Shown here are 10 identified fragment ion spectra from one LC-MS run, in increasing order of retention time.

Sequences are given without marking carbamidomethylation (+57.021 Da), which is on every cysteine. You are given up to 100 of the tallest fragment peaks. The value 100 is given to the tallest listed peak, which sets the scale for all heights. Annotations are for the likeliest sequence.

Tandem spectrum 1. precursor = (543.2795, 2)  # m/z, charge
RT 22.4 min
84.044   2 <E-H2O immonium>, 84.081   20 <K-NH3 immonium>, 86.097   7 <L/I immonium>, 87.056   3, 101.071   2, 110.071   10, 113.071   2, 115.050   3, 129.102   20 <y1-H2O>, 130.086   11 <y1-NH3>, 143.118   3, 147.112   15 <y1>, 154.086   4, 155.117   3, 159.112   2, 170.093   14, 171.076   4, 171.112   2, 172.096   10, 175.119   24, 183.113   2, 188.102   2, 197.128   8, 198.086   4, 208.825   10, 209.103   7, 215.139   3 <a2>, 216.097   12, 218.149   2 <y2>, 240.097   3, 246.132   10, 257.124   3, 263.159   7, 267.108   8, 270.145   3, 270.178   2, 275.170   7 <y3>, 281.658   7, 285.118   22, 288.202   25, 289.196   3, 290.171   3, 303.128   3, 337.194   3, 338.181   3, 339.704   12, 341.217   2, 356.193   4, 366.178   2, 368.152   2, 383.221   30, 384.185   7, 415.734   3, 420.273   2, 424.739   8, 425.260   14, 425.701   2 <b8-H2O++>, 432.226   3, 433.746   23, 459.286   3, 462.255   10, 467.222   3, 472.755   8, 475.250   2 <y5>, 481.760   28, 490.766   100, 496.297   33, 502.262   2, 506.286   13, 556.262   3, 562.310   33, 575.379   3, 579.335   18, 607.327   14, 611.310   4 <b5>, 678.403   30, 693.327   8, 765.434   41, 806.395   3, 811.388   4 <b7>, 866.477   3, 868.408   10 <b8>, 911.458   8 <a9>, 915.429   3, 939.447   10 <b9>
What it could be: {"IERPDAEGAK": 0.90}
Chemical formula: C45H76N14O17 | Intensity explained: 15% | Measured neutral mass: 1084.544 Da | Order taken from the database: I1-D5, A6-E7

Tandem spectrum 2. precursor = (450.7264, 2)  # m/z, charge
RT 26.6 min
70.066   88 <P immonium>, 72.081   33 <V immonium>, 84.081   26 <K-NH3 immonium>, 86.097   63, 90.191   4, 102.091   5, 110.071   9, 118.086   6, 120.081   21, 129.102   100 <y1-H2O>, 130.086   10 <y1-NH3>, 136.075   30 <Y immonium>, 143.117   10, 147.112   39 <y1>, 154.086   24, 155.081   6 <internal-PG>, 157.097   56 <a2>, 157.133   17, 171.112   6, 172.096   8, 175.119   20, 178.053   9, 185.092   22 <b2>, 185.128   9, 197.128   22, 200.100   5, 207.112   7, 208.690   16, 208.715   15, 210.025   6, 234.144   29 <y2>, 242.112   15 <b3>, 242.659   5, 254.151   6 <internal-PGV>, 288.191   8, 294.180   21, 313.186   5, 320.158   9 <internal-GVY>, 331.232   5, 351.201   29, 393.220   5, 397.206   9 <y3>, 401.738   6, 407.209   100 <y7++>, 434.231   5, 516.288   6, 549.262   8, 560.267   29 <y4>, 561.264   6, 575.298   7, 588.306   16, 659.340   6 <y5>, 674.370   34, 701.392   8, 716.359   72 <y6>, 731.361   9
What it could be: {"SPGVYYSK": 0.99}
Chemical formula: C42H61N9O13 | Intensity explained: 60% | Measured neutral mass: 899.438 Da | Order taken from the database: none

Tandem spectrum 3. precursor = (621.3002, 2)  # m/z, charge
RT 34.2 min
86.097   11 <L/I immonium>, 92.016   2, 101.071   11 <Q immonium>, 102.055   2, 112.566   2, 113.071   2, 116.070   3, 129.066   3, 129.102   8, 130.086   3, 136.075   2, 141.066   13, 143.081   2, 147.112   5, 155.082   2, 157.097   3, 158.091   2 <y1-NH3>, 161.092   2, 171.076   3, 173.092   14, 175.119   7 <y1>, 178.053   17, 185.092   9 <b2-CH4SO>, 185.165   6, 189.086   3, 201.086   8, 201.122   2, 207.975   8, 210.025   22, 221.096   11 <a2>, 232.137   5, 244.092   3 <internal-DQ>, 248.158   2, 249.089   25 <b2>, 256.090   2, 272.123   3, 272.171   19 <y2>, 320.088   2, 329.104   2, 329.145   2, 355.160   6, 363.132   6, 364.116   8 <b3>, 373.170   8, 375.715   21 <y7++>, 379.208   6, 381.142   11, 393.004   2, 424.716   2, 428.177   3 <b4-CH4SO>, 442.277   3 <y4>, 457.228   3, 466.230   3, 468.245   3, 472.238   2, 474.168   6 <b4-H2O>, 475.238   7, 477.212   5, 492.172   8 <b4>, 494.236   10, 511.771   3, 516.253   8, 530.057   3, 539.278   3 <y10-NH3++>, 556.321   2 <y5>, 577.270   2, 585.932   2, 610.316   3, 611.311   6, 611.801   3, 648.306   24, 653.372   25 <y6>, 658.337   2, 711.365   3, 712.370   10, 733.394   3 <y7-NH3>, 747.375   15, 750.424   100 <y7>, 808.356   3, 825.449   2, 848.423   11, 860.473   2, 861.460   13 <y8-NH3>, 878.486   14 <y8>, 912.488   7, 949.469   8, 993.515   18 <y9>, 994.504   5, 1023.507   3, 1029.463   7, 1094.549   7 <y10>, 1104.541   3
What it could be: {"M[Oxidation]TDQPPNGLPR": 0.99}
Chemical formula: C51H84N16O18S | Intensity explained: 48% | Measured neutral mass: 1240.586 Da | Order taken from the database: G8-L9

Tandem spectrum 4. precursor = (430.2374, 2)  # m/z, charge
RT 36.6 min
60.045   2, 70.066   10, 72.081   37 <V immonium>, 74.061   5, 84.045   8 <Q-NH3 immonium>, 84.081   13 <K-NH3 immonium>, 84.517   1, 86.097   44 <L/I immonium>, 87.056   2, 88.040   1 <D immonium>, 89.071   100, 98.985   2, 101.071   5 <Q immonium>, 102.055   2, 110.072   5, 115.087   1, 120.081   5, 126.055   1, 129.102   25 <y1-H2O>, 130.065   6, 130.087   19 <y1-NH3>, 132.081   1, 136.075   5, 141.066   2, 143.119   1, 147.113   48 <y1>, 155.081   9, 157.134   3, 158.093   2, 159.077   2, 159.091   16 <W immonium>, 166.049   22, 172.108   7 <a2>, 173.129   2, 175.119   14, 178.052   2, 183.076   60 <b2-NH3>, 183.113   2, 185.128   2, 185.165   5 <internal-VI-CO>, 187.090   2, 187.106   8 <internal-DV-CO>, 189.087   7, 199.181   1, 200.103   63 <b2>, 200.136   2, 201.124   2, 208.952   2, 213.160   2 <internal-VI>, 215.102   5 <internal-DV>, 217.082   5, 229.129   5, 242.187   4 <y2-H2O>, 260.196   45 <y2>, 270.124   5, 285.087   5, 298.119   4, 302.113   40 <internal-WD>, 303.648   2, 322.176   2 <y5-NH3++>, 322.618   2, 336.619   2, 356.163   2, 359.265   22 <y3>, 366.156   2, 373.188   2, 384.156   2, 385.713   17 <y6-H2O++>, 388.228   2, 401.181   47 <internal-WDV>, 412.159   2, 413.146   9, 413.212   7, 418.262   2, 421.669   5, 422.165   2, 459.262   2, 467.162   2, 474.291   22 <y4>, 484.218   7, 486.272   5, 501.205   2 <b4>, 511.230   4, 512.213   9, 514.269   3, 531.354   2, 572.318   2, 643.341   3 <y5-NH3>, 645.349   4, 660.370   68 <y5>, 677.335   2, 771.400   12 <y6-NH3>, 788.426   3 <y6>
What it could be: {"AQWDVIK": 0.99}
Chemical formula: C40H62N10O11 | Intensity explained: 66% | Measured neutral mass: 858.460 Da | Order taken from the database: none

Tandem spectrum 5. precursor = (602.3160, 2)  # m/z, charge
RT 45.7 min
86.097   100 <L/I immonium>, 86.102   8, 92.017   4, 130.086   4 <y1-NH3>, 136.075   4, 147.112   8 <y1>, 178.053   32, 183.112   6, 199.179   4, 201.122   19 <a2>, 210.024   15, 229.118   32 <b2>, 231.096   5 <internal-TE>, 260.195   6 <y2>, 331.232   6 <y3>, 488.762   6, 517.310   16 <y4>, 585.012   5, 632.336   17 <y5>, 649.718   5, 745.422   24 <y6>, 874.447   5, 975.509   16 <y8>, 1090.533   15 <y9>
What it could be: {"IDTEIDWAIK": 0.99}
Chemical formula: C55H86N12O18 | Intensity explained: 74% | Measured neutral mass: 1202.617 Da | Order taken from the database: T3-E4

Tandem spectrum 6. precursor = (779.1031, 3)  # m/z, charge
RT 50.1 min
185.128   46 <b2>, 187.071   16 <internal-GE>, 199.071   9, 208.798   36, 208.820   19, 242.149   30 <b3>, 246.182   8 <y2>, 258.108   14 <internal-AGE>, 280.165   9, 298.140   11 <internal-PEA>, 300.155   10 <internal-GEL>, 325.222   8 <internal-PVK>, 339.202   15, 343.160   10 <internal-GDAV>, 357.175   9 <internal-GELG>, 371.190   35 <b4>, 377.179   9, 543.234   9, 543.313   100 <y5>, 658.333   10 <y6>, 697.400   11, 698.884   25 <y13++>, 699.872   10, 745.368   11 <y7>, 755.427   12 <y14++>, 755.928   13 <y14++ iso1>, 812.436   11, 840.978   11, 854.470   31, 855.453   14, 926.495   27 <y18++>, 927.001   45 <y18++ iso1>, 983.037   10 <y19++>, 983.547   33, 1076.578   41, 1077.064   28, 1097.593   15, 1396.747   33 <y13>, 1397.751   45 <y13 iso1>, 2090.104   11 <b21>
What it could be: {"LAGELGDAVLPVKLDVSDPEAVK": 0.90}
Chemical formula: C104H175N25O35 | Intensity explained: 64% | Measured neutral mass: 2334.287 Da | Order taken from the database: L1-A2, G6-V9, P11-V16, P19-A21, V22-K23

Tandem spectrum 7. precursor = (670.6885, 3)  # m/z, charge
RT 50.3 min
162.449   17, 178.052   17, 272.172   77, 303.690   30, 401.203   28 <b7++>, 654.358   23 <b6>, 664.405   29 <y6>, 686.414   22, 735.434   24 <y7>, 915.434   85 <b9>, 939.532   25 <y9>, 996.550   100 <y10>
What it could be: {"ATRPEVM[Oxidation]GGVGGFAGLFSLK": 0.90}
Chemical formula: C90H144N24O26S | Intensity explained: 66% | Measured neutral mass: 2009.044 Da | Order taken from the database: A1-V6, G12-F13, G15-K20

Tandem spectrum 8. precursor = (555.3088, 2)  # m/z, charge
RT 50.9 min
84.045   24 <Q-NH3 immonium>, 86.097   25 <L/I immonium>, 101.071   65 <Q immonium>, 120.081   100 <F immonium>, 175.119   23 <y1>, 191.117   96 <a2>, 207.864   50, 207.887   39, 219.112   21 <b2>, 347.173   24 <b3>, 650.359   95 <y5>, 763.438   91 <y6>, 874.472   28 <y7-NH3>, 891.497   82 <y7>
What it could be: {"AFQLTNFLR": 0.99}
Chemical formula: C52H80N14O13 | Intensity explained: 88% | Measured neutral mass: 1108.603 Da | Order taken from the database: A1-F2, T5-L8

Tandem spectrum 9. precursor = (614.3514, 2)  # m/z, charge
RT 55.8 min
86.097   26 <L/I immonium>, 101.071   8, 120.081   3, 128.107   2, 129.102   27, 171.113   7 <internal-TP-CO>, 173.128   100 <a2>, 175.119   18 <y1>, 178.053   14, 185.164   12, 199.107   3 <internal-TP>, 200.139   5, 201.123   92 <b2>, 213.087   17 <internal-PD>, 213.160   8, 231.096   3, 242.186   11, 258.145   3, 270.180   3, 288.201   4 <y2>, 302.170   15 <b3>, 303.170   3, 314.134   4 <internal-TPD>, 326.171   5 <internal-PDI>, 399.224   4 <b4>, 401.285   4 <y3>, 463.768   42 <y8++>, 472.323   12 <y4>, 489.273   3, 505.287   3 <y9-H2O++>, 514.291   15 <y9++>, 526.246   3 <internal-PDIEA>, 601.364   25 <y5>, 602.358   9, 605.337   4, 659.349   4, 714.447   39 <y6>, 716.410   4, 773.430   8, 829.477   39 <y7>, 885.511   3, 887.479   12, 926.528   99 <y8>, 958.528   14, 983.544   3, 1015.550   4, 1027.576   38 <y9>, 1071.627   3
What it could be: {"TVTPDIEALIR": 0.99}
Chemical formula: C54H94N14O18 | Intensity explained: 78% | Measured neutral mass: 1226.688 Da | Order taken from the database: T1-V2

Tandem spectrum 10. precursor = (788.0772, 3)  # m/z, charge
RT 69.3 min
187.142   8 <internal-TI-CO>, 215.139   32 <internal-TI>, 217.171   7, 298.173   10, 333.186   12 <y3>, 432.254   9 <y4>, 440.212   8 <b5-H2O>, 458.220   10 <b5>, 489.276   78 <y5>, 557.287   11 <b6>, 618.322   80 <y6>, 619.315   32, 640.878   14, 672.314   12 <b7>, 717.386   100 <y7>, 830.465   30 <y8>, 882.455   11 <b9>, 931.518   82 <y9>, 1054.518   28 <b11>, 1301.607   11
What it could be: {"VGATEVDPIGDYTITLVEGVTGR": 0.99}
Chemical formula: C103H168N26O37 | Intensity explained: 87% | Measured neutral mass: 2361.210 Da | Order taken from the database: V1-E5, P8-I9, G10-D11, Y12-I14, T21-R23

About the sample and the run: Derived from Amycolatopsis mediterranei S699. Sample conditions: material: cells. For digestion, trypsin was used. Acquisition instrument: Q Exactive.